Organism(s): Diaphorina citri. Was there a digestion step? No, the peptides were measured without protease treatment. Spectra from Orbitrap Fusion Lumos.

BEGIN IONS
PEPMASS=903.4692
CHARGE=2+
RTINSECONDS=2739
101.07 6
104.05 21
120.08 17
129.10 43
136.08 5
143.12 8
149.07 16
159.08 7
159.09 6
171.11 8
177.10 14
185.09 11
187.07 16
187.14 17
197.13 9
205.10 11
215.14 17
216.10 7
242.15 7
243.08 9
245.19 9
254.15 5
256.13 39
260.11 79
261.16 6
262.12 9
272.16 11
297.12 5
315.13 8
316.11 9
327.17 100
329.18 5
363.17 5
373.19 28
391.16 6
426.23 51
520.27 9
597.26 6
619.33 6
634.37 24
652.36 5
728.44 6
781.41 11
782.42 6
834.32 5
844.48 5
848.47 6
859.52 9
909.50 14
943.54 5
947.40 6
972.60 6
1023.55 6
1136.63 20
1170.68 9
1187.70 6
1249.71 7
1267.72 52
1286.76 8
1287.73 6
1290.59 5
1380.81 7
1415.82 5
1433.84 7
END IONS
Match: GFGEEGQELKSQLTGLL
Certainty: highly likely
Alternatives: none in contention
PTMs: none | Monoisotopic mass: 1804.9207 Da | Matched intensity: 13% | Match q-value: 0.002 | From protein: Calpain-A isoform X1 (LOC103508959, A0A1S3D0P2) | Protein positions: 2-18 | Organism: Diaphorina citri | Order taken from the database: G1-F2, G6-E8, K10-Q12, L13-G15
Ions assigned:
- 101.07: Q immonium
- 120.08: F immonium
- 177.10: a2
- 205.10: b2
- 245.19: y2
- 262.12: b3
- 363.17: a4
- 391.16: b4
- 834.32: b8
- 859.52: y8
- 947.40: b9
- 972.60: y9
- 1286.76: y12
- 1290.59: b12